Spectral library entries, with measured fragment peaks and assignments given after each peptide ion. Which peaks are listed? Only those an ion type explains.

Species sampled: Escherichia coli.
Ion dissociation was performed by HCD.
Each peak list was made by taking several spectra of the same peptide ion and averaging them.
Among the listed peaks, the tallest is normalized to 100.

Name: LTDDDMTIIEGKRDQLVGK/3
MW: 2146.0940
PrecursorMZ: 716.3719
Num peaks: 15
187.144 45 a2
204.135 23 y2
215.139 31 b2
357.177 18 internal-DQL
728.930 25 y13(2+)
794.454 24 y14(2+)
815.472 19 y7
851.961 20 y15(2+)
909.473 36 y16(2+)
913.952 47 b16-H2O(2+)
966.990 100 y17(2+)
1008.503 25 y18-H2O(2+)
1008.992 24 y18-NH3(2+)
1017.515 69 y18(2+)
1242.723 21 y11
Reliability: 99%

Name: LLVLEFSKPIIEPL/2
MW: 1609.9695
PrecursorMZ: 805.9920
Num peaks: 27
120.081 12 imm F
132.102 10 y1
199.181 19 a2
211.144 7 y2-H2O
216.135 3 internal-SK
227.176 40 b2
229.155 100 y2
277.118 3 internal-EF
324.228 3 internal-PII
326.244 19 b3
340.188 5 y3-H2O
342.203 5 internal-VLE
356.219 3 internal-IIE
390.203 3 internal-LEF
439.328 3 b4
455.287 6 internal-LVLE
568.372 4 b5
681.420 6 y6
715.438 4 b6
802.472 2 b7
896.546 3 y8
930.564 3 b8
1043.615 6 y9
1140.709 2 b10
1172.664 6 y10
1285.740 4 y11
1382.832 6 b12
Reliability: 99%

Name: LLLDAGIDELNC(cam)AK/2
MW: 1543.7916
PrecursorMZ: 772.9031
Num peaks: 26
129.102 8 y1-H2O
130.086 5 y1-NH3
147.113 9 y1
199.180 100 a2
201.123 12 y2-NH3
218.150 4 y2
227.175 86 b2
242.150 5 internal-AGI
244.093 9 internal-DAG
300.155 22 internal-LDA
340.259 4 b3
342.202 12 internal-LLD
378.180 14 y3
413.239 12 internal-LLDA
455.286 7 b4
475.196 5 y4-NH3
492.223 22 y4
583.344 5 b6
605.308 13 y5
734.350 17 y6
849.376 40 y7
962.460 11 y8
1019.482 43 y9
1090.519 26 y10
1205.547 34 y11
1318.631 24 y12
Reliability: 99%

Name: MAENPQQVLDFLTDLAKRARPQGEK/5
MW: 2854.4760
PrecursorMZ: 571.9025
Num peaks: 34
200.139 8 internal-AK
203.085 14 b2
213.159 6 internal-VL
215.139 6 internal-LT
226.118 25 internal-PQ
235.107 32 internal-DF-CO
244.092 7 internal-EN
263.103 13 internal-DF
328.186 5 internal-VLD
332.127 12 b3
354.177 14 internal-PQQ
446.170 37 b4
490.609 17 y13(3+)
528.303 17 y14(3+)
577.328 27 y15(3+)
615.670 24 y16(3+)
616.004 31 y16(3+) M+1
627.376 30 y11(2+)
653.365 20 y17(3+)
681.363 5 internal-PQQVLD
684.888 22 y12(2+)
726.413 7 y13-H2O(2+)
726.902 9 y13-NH3(2+)
735.412 100 y13(2+)
782.312 10 b7-NH3
782.945 7 y14-H2O(2+)
783.448 10 y14-NH3(2+)
791.954 79 y14(2+)
799.336 23 b7
865.489 51 y15(2+)
898.404 13 b8
914.492 9 y16-NH3(2+)
923.002 67 y16(2+)
979.544 28 y17(2+)
Reliability: 99%